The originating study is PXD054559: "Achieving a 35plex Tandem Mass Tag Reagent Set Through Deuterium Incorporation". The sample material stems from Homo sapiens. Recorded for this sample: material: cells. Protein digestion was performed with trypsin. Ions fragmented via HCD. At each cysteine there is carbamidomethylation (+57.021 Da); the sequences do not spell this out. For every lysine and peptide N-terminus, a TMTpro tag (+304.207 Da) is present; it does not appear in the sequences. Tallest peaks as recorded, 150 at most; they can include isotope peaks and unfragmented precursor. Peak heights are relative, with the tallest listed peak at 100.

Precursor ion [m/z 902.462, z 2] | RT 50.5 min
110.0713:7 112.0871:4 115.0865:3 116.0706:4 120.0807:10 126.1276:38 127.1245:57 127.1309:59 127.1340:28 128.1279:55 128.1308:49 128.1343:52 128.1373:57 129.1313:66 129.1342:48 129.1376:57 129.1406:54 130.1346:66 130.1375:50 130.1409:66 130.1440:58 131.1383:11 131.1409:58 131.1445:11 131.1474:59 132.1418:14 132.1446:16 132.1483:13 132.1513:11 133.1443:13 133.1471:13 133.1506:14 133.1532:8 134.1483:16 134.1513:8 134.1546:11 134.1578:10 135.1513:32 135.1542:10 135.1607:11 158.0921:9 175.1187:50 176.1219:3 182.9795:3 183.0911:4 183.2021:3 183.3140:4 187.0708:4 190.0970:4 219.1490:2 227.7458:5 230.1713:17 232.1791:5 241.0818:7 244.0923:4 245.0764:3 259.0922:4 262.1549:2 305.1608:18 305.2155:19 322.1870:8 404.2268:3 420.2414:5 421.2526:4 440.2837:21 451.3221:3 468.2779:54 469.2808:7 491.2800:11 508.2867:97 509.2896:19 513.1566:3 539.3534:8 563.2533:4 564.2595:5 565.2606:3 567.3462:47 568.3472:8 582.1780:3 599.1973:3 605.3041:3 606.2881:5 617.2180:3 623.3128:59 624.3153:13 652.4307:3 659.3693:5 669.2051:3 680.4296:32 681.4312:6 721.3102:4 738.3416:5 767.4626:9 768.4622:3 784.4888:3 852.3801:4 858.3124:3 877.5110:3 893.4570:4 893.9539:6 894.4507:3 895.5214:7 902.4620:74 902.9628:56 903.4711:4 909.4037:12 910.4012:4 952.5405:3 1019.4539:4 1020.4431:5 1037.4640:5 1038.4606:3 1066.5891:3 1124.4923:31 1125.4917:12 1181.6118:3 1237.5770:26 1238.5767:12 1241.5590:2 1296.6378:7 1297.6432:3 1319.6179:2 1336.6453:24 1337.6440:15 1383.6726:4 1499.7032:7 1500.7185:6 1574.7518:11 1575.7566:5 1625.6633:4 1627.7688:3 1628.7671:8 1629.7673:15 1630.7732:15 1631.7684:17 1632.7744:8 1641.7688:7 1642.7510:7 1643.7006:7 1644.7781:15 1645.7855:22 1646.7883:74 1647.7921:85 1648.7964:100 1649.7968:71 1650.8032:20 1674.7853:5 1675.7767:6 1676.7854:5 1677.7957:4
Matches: {"YVISQGNDDSVFR": 0.99}
Modified residues: only the fixed ones
Formula: C73[13C]7H123N19[15N]2O26
Explained intensity: 75%
Bonds covered: 12 of 12
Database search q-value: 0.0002
Protein's organism: Homo sapiens
Order taken from the database: none
Annotated peaks:
m/z 112.0871: Imm-R-NH3
m/z 120.0807: Imm-F
m/z 126.1276: tag reporter
m/z 127.1245: tag reporter
m/z 127.1309: tag reporter
m/z 127.1340: tag reporter
m/z 128.1279: tag reporter
m/z 128.1308: tag reporter
m/z 128.1343: tag reporter
m/z 128.1373: tag reporter
m/z 129.1313: tag reporter
m/z 129.1342: tag reporter
m/z 129.1376: tag reporter
m/z 129.1406: tag reporter
m/z 130.1346: tag reporter
m/z 130.1375: tag reporter
m/z 130.1409: tag reporter
m/z 130.1440: tag reporter
m/z 131.1383: tag reporter
m/z 131.1409: tag reporter
m/z 131.1445: tag reporter
m/z 131.1474: tag reporter
m/z 132.1418: tag reporter
m/z 132.1446: tag reporter
m/z 132.1483: tag reporter
m/z 132.1513: tag reporter
m/z 133.1443: tag reporter
m/z 133.1471: tag reporter
m/z 133.1506: tag reporter
m/z 133.1532: tag reporter
m/z 134.1483: tag reporter
m/z 134.1513: tag reporter
m/z 134.1546: tag reporter
m/z 134.1578: tag reporter
m/z 135.1513: tag reporter
m/z 135.1542: tag reporter
m/z 135.1607: tag reporter
m/z 158.0921: y1-NH3
m/z 175.1187: y1
m/z 176.1219: y1 iso1
m/z 305.1608: y2-NH3
m/z 305.2155: cleaved tag
m/z 322.1870: y2
m/z 404.2268: y3-NH3
m/z 421.2526: y3
m/z 440.2837: a1
m/z 468.2779: b1
m/z 469.2808: b1 iso1
m/z 508.2867: y4
m/z 509.2896: y4 iso1
m/z 539.3534: a2
m/z 567.3462: b2
m/z 568.3472: b2 iso1
m/z 605.3041: y5-H2O
m/z 606.2881: y5-NH3
m/z 623.3128: y5
m/z 624.3153: y5 iso1
m/z 652.4307: a3
m/z 680.4296: b3
m/z 681.4312: b3 iso1
m/z 721.3102: y6-NH3
m/z 738.3416: y6
m/z 767.4626: b4
m/z 768.4622: b4 iso1
m/z 852.3801: y7
m/z 877.5110: b5-H2O
m/z 893.4570: precursor-H2O^2
m/z 893.9539: precursor-NH3^2
m/z 894.4507: precursor-NH3^2 iso1
m/z 895.5214: b5
m/z 902.4620: precursor^2
m/z 902.9628: precursor^2 iso1
m/z 903.4711: precursor^2 iso2
m/z 909.4037: y8
m/z 910.4012: y8 iso1
m/z 952.5405: b6
m/z 1019.4539: y9-H2O
m/z 1020.4431: y9-NH3
m/z 1037.4640: y9
m/z 1038.4606: y9 iso1
m/z 1066.5891: b7
m/z 1124.4923: y10
m/z 1125.4917: y10 iso1
m/z 1181.6118: b8
m/z 1237.5770: y11
m/z 1238.5767: y11 iso1
m/z 1296.6378: b9
m/z 1297.6432: b9 iso1
m/z 1319.6179: y12-NH3
m/z 1336.6453: y12
m/z 1337.6440: y12 iso1
m/z 1383.6726: b10